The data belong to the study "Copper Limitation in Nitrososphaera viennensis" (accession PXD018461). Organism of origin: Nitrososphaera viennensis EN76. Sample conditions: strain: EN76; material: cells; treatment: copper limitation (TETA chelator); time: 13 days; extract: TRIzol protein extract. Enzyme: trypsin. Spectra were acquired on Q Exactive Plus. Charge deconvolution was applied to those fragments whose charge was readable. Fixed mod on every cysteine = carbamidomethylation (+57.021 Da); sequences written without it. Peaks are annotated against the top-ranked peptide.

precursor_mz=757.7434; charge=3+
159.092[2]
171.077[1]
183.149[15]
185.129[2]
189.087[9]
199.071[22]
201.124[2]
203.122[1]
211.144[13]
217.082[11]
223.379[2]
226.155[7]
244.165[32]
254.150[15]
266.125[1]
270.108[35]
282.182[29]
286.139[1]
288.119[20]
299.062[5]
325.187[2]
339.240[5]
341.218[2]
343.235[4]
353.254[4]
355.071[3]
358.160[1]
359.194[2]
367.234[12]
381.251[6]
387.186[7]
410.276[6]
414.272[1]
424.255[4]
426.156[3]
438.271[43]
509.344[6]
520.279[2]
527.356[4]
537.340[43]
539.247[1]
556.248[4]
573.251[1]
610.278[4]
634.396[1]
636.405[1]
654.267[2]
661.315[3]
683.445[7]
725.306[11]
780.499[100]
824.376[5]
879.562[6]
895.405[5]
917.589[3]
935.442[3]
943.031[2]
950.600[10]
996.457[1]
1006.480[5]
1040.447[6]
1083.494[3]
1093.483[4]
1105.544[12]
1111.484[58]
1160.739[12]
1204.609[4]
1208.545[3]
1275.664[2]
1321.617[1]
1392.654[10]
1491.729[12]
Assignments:
244.165 → y2+
343.235 → y3+
414.272 → y4+
527.356 → y5+
683.445 → y7+
780.499 → y8+
879.562 → y9+
950.600 → y10+
1160.739 → y12+
943.031 → y19++
217.082 → b2+
288.119 → b3+
387.186 → b4+
573.251 → b6+
1040.447 → b10+
1111.484 → b11+
556.248 → b11++
1208.545 → b12+
1321.617 → b13+
661.315 → b13++
1392.654 → b14+
1491.729 → b15+
226.155 → y2-H2O+
199.071 → b2-H2O+
270.108 → b3-H2O+
1093.483 → b11-H2O+
189.087 → a2+
359.194 → a4+
1083.494 → a11+
183.149 → int PL-CO
185.129 → int AL
211.144 → int PL
254.150 → int VPG
266.125 → int HGA
282.182 → int APL
286.139 → int AVD
325.187 → int AVPG
341.218 → int GVIA
367.234 → int PGVI
381.251 → int PLAV
426.156 → int CHGA
438.271 → int PGVIA
537.340 → int PGVIAV
Interpretation: DTAVDALCHGAPLAVPGVIAVPK (99%)
Calculated mass: 2270.2093 Da
Share of listed intensity explained: 85%
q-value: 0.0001
Source protein: Probable tRNA pseudouridine synthase B (truB, A0A060HG65)
Protein's organism: Nitrososphaera viennensis
Neutral mass: 2270.208 Da